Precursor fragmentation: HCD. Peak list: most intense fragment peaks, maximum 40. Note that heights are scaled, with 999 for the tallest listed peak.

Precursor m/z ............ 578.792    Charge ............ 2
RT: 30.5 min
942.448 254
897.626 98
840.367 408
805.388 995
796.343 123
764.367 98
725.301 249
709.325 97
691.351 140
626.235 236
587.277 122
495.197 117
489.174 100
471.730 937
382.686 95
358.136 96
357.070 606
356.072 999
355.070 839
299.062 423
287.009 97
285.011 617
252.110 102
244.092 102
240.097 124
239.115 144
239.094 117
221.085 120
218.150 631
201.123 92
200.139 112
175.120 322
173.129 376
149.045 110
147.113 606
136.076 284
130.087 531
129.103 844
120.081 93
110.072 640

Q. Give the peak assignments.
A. y7 (805.388); y8^2 (471.730); y1-H2O (129.103); immonium H (110.072); y2 (218.150); y1 (147.113); y1-NH3 (130.087); b7 (840.367); y8 (942.448); int. TH (239.115); y6 (691.351); int. HNEN (495.197); y2-H2O (200.139); int. NE (244.092); int. HN (252.110); int. NENM (489.174); b6 (709.325); int. NEN (358.136); y2-NH3 (201.123)

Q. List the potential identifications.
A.
1) LTHNENMVAK - confident